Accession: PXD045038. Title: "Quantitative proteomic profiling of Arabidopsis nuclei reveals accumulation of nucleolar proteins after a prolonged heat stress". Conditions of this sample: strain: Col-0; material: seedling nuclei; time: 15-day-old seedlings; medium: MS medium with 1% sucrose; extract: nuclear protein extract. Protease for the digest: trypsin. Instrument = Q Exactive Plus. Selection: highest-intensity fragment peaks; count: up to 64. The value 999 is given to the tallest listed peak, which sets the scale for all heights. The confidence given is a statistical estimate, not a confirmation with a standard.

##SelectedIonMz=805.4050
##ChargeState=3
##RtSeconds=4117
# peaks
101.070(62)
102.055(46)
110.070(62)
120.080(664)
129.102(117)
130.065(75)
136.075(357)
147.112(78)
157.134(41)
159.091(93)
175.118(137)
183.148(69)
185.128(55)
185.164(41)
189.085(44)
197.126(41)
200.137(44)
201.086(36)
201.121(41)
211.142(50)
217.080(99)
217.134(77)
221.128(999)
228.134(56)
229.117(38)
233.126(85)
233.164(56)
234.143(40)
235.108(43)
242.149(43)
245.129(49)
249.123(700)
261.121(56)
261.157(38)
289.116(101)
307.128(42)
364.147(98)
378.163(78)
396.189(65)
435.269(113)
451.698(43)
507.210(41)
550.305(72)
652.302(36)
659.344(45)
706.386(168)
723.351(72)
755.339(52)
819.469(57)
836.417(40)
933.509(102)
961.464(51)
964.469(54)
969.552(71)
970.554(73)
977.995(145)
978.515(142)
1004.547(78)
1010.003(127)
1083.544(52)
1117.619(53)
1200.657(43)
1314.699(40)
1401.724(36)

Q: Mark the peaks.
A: 175.12 = y1 +R | 435.27 = y3 +LF | 706.39 = y6 +GVD | 819.47 = y7 +L | 933.51 = y8 +N | 1004.55 = y9 +A | 1117.62 = y10 +L | 1401.72 = y12 +HM(+15.99) | 1010.00 = y18++ | 1083.54 = y19++ +F | 249.12 = b2 +TF | 396.19 = b3 +F | 221.13 = a2 | 157.13 = int(LA-CO) | 185.13 = int(LA) | 200.14 = int(NL-CO) | 201.12 = int(DL-CO) | 217.13 = int(FP-CO) | 228.13 = int(NL) | 229.12 = int(DL) | 233.13 = int(PY-CO) | 233.16 = int(LF-CO) | 245.13 = int(FP) | 261.12 = int(PY) | 261.16 = int(LF) | 101.07 = imm(Q) | 110.07 = imm(H) | 120.08 = imm(F) | 136.08 = imm(Y)

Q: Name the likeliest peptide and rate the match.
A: TFFPYSQAAHM(+15.99)LANLGVDLFR
How sure: 0.99
Alternative assignments: -

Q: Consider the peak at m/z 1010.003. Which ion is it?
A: The ion observed at m/z 1010.003 is y18++. It represents the last 18 residues (PYSQAAHMLANLGVDLFR), charge 2+.

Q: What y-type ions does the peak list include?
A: y1, y3, y6, y7, y8, y9, y10, y12, y18 and y19.

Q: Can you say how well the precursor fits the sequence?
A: A theoretical m/z of 805.4036 puts the error at +1.8 ppm.

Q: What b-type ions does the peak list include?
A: b2 and b3.